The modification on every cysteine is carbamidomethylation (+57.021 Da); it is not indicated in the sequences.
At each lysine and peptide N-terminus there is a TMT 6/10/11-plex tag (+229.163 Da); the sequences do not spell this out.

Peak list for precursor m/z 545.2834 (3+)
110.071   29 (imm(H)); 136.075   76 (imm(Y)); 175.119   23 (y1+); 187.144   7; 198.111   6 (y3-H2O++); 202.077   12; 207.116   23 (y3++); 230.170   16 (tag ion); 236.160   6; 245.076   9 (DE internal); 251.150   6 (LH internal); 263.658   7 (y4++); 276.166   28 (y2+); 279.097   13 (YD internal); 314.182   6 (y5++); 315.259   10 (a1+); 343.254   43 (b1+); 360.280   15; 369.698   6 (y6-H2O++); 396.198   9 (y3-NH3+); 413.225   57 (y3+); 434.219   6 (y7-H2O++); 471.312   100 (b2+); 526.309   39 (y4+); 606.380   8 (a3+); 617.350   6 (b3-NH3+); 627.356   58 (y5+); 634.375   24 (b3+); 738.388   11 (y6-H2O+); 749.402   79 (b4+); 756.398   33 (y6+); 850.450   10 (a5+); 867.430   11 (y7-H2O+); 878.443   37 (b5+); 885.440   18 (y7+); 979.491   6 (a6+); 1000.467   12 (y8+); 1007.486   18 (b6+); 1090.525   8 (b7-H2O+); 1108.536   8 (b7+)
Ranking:
1. IQYDEETLHTR (prob. 0.99)
Mods: only the fixed ones; Precursor mass error: -1.6 ppm; Intensity explained: 96%; Bonds covered: 10 of 10; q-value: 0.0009; Precursor neutral mass: 1632.828 Da; Specificity: one end was not made by the enzyme

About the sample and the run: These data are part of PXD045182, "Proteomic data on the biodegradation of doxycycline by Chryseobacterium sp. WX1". Organism of origin: Chryseobacterium sp. P567. Sample details: strain: WX1; material: cells; time: 24 h; medium: doxycycline degradation medium. The protease here was trypsin. Acquisition: HCD on Orbitrap Exploris 480.